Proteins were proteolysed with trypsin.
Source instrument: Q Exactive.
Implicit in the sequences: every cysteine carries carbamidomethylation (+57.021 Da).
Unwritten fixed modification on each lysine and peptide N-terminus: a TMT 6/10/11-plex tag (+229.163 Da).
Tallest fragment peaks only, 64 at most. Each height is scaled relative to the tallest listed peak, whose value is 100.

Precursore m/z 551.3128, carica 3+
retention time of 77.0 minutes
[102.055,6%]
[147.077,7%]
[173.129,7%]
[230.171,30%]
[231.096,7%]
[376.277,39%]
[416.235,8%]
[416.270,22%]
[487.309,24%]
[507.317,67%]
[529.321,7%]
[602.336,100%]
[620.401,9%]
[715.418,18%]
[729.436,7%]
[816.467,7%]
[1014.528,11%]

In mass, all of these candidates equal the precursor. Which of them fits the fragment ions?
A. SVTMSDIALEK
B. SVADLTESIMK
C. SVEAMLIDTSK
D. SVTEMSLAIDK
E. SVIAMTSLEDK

(B)
Tally of matched b and y ions: 2 for A, 8 for B, 2 for C, 2 for D and 2 for E.

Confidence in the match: firm
Ions assigned: 102.055: imm. E, 230.171: intact tag, 231.096: int TE, 376.277: y1, 416.270: b2, 487.309: b3, 507.317: y2, 602.336: b4, 620.401: y3, 715.418: b5, 816.467: b6, 1014.528: b8-H2O